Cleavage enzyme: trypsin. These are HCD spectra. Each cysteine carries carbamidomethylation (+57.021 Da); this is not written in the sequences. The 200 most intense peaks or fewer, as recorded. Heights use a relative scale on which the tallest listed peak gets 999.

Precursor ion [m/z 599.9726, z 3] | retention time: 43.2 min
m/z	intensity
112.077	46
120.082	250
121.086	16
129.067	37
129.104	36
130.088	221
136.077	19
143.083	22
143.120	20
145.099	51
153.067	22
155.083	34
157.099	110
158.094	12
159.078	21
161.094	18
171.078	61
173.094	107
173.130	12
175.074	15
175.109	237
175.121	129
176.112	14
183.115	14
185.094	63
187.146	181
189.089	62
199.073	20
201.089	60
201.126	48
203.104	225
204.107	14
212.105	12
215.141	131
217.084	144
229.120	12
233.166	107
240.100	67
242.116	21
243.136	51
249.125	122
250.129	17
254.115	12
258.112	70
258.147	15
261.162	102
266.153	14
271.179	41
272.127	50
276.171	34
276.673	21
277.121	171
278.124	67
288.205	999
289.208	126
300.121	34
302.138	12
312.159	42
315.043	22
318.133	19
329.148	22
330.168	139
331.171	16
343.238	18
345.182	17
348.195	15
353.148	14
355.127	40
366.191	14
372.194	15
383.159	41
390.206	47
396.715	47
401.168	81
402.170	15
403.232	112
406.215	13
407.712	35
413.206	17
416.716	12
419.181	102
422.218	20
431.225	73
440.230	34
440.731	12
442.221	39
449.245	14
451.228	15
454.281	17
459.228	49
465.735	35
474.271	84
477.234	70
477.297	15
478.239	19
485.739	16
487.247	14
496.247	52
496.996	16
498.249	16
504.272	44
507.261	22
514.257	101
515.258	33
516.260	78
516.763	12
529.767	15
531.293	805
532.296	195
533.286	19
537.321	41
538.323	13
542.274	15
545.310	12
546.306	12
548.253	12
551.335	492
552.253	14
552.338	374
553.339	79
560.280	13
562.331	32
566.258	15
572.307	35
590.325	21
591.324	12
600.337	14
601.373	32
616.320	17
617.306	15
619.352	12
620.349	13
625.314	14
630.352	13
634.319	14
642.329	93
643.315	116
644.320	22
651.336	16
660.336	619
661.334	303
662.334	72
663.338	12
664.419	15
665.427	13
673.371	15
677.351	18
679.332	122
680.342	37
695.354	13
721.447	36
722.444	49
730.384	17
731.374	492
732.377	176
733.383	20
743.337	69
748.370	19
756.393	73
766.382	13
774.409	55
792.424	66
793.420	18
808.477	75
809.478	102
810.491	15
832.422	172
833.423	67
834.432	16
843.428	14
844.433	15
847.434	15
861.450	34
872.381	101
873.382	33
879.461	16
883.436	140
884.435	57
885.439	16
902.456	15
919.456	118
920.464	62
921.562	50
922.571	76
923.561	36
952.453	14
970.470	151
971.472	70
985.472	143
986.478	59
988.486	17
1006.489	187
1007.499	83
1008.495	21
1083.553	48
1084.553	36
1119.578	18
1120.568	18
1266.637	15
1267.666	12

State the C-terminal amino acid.
The residue is arginine (R).

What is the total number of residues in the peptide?
17 amino acid residues.

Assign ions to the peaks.
175.12,y1
288.21,y2
403.23,y3
474.27,y4
531.29,y5
266.15,y5^2
660.34,y6
731.37,y7
366.19,y7^2
832.42,y8
416.72,y8^2
919.46,y9
1006.49,y10
1119.58,y11
1266.64,y12
203.10,b2
419.18,b4
679.33,b6
792.42,b7
879.46,b8
158.09,y1-NH3
271.18,y2-NH3
642.33,y6-H2O
643.32,y6-NH3
407.71,y8-H2O^2
451.23,y9-H2O^2
988.49,y10-H2O
625.31,y12-NH3^2
185.09,b2-H2O
272.13,b3-H2O
401.17,b4-H2O
514.26,b5-H2O
774.41,b7-H2O
861.45,b8-H2O
1120.57,b11-H2O
175.11,a2
651.34,a6
129.07,internal-GA
145.10,internal-TA-CO
155.08,internal-TA-H2O
161.09,internal-TS-CO
171.08,internal-TS-H2O
173.09,internal-TA
173.13,internal-LS-CO
175.07,internal-SS
183.12,internal-LS-H2O
189.09,internal-TS
199.07,internal-SE-H2O
201.09,internal-AE
201.13,internal-LS
215.14,internal-EI-CO
217.08,internal-SE
229.12,internal-DL
233.17,internal-IF-CO
240.10,internal-AEG-H2O
243.14,internal-EI
258.11,internal-AEG
261.16,internal-IF
300.12,internal-TSE-H2O
302.14,internal-TAE
312.16,internal-SEI-H2O
318.13,internal-TSE
329.15,internal-AEGA
330.17,internal-SEI
348.20,internal-FLS
372.19,internal-EIF-H2O
390.21,internal-EIF
120.08,F immonium
121.09,F immonium M+1
176.11,a2 M+1
204.11,b2 M+1
289.21,y2 M+1
331.17,internal-SEI M+1
402.17,b4-H2O M+1
515.26,b5-H2O M+1
532.30,y5 M+1
644.32,y6-NH3 M+1
661.33,y6 M+1
662.33,y6 M+2
663.34,y6 M+3
732.38,y7 M+1
733.38,y7 M+2
793.42,b7 M+1
833.42,y8 M+1
834.43,y8 M+2
920.46,y9 M+1
1007.50,y10 M+1
1008.50,y10 M+2

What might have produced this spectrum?
TTSEIFLSSTAEGADLR [very high, 99%]